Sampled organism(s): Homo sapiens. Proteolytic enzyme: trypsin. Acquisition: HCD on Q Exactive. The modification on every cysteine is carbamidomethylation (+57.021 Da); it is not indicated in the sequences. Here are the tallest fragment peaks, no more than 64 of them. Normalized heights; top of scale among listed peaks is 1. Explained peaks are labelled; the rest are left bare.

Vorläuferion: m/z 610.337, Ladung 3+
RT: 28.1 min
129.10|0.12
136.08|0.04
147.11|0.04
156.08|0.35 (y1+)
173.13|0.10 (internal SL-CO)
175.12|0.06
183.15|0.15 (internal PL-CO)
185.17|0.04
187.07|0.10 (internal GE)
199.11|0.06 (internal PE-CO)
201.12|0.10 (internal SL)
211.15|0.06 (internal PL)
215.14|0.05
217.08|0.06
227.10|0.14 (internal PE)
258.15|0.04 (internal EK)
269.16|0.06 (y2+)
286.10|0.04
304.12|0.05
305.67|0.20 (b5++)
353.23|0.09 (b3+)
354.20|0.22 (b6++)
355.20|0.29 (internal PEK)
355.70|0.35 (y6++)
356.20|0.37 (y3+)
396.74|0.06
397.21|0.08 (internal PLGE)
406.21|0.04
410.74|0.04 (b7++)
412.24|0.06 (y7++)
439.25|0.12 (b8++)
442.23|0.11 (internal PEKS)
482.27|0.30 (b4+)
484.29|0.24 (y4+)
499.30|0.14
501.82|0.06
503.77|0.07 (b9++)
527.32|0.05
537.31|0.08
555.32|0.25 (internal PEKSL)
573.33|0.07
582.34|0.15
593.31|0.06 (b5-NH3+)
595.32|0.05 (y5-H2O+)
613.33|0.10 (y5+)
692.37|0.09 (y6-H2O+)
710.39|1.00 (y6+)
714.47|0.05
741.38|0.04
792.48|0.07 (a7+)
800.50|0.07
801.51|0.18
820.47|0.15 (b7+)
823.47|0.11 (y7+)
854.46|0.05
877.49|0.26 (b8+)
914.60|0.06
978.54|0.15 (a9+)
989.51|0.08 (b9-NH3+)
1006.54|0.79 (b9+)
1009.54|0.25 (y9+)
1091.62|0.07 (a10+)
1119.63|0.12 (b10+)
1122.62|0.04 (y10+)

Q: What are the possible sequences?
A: RPVEQPLGEIPEKSLH
Estimated confidence: 99%

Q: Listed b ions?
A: b3, b4, b5, b6, b7, b8, b9 and b10.

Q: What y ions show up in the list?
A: y1, y2, y3, y4, y5, y6, y7, y9 and y10.

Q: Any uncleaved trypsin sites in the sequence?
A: 1, namely after K13.